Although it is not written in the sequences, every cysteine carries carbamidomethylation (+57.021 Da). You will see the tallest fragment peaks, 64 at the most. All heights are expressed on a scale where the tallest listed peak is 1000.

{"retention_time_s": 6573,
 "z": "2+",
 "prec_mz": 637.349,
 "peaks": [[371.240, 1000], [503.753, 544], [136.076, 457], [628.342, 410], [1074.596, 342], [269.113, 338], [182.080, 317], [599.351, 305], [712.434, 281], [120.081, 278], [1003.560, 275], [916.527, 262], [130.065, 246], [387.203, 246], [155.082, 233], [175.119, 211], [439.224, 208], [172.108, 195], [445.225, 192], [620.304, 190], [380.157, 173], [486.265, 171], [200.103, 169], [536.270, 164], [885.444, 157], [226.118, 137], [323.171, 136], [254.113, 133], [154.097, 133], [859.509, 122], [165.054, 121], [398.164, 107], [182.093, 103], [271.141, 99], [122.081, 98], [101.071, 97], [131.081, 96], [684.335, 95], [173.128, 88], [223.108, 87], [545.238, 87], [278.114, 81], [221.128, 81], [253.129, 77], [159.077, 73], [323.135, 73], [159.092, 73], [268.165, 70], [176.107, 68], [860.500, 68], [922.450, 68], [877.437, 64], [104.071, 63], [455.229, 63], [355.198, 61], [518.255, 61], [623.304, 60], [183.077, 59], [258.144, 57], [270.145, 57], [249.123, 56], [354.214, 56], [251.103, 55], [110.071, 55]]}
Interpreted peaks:
175.12	y1 +R
371.24	y3 +PV
486.27	y4 +D
599.35	y5 +L
712.43	y6 +L
859.51	y7 +F
916.53	y8 +G
1003.56	y9 +S
1074.60	y10 +A
200.10	b2 +QA
271.14	b3 +A
354.21	y3-NH3
182.09	b2-H2O
183.08	b2-NH3
253.13	b3-H2O
254.11	b3-NH3
398.16	b5-NH3
545.24	b6-NH3
885.44	b9-H2O
101.07	a1
172.11	a2
628.34	precursor-H2O++
131.08	internal AS-CO
159.08	internal AS
120.08	imm(F)
First choice: QAASGFLLDPVR
Certainty: 99%
Modifications: none; Monoisotopic mass: 1272.6826 Da; Backbone bonds with an ion: 9 of 11; Neutral mass: 1272.683 Da; Order not shown by the fragments: Q1-A2, P10-V11

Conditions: The sample material stems from Homo sapiens. Recorded for this sample: method: Q Exactive, LC-MS/MS. How were the ions fragmented? By HCD.